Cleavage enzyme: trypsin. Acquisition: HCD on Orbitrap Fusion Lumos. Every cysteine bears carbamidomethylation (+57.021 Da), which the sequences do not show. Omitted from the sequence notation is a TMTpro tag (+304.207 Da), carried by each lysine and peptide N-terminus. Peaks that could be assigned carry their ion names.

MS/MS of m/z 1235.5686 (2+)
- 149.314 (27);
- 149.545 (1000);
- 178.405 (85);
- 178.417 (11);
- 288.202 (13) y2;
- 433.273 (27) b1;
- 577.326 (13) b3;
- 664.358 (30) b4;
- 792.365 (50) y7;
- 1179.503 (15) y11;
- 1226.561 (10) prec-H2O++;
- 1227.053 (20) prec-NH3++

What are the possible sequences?
#1 QGSSPCLQENSADCSAGELR [0.90]

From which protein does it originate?
MRN complex-interacting protein (MRNIP, Q6NTE8), residues 190 to 209.